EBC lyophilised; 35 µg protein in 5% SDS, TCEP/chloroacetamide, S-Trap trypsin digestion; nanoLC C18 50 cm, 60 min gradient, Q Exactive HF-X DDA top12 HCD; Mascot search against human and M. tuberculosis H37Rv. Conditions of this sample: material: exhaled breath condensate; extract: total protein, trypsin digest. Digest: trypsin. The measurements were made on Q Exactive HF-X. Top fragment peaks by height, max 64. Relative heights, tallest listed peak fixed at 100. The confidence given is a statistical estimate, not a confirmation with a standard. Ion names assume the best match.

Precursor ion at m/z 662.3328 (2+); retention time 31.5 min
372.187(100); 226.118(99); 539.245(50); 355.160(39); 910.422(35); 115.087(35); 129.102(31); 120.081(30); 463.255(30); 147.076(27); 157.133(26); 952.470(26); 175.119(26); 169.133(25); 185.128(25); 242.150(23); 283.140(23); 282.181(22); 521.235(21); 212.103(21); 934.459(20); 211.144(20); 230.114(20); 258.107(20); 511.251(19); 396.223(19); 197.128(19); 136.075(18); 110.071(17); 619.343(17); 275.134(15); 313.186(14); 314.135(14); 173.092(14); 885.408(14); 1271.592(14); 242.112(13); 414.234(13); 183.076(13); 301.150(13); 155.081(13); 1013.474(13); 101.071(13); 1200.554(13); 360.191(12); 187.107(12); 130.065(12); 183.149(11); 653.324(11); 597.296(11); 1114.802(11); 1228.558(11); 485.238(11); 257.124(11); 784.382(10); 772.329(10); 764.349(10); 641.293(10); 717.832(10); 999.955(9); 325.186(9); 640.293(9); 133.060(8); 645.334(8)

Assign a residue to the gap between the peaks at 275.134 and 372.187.
The distance between the peaks is 97.053, which fits the residue mass of proline (P), 97.053.

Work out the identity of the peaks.
372.187 (y4), 226.118 (int GPA), 539.245 (int PN(+0.98)TGPA), 355.160 (y4-NH3), 910.422 (y10), 147.076 (y2), 157.133 (a2), 952.470 (b11), 185.128 (b2), 242.150 (b3), 283.140 (int PQG), 212.103 (int GAT-H2O), 934.459 (b11-H2O), 230.114 (int GAT), 258.107 (y3-NH3), 396.223 (b5-H2O), 275.134 (y3), 313.186 (b4), 314.135 (int TPN(+0.98)), 414.234 (b5), 101.071 (imm Q), 653.324 (parent-H2O++), 597.296 (y7), 257.124 (y3-H2O), 784.382 (b9)

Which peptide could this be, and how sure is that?
ALGATPN(+0.98)TGPAPQGA, 0.95